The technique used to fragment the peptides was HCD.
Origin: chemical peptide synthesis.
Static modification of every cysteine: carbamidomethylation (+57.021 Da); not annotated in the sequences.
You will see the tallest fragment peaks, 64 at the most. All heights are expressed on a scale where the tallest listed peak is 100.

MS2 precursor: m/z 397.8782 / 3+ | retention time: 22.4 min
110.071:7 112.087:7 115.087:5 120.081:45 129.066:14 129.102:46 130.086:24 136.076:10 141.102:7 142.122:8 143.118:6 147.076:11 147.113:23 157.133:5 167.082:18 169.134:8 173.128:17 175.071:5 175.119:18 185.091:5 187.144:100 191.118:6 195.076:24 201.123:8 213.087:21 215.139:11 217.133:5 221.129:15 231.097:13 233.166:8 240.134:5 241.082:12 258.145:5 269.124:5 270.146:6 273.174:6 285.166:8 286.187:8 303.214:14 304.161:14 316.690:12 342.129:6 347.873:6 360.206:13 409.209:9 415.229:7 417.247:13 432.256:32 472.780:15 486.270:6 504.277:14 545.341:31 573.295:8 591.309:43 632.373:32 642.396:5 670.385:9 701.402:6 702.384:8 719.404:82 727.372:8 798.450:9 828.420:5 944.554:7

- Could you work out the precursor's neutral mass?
  1190.613 Da = 3 × (m/z − 1.00728).

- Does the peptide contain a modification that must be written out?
  No, none.

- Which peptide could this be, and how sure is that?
  EETISSLERK
Probability correct: 99%

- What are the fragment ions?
  y6: 719.404
y1-H2O: 129.102
y3: 432.256
y5: 632.373
y4: 545.341
y1-NH3: 130.086
y1: 147.113
y2: 303.214
y6 2+: 360.206
a2: 231.097
b2-H2O: 241.082
y5 2+: 316.690
y6-NH3: 702.384
y2-NH3: 286.187
y3-NH3: 415.229
imm(R-NH3): 112.087
y4 2+: 273.174
internal SLER: 486.270
b3-H2O: 342.129

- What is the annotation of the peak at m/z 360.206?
  The m/z 360.206 peak is y6 2+, meaning the last 6 residues (SSLERK), charge 2+.

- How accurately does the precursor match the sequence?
  A theoretical m/z of 397.8787 puts the error at -1.3 ppm.